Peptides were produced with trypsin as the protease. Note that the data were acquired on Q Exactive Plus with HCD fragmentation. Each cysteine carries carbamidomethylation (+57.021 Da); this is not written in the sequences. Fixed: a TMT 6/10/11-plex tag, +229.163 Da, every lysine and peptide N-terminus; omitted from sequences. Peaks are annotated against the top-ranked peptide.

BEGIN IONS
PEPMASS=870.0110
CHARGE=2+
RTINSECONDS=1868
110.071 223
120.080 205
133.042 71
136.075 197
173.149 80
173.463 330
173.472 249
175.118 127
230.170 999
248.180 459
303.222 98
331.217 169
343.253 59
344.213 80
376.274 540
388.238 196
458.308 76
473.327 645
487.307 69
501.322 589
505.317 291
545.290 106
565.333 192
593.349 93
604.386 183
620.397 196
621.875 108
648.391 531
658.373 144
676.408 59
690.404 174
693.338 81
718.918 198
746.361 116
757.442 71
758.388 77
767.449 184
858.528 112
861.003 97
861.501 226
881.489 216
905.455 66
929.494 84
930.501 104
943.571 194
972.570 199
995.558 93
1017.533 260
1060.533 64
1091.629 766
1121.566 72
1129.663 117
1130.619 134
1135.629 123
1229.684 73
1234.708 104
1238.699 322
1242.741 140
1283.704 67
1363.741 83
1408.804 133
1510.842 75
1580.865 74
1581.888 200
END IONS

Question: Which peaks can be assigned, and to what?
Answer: 376.274 = y1; 505.317 = y2; 604.386 = y3; 767.449 = y4; 881.489 = y5; 1091.629 = y7; 1238.699 = y8; 1408.804 = y10; 331.217 = b1; 388.238 = b2; 501.322 = b3; 648.391 = b4; 858.528 = b6; 972.570 = b7; 1135.629 = b8; 1234.708 = b9; 1363.741 = b10; 487.307 = y2-H2O; 303.222 = a1; 473.327 = a3; 620.397 = a4; 861.003 = prec-H2O^2; 861.501 = prec-NH3^2; 120.080 = imm(F); 136.075 = imm(Y); 230.170 = tag ion

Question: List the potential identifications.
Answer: TGIFPLNYVEK
Estimated confidence: firm, 99%
Also possible: none

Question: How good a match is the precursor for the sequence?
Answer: The theoretical m/z is 870.0108, which gives an error of +0.2 ppm.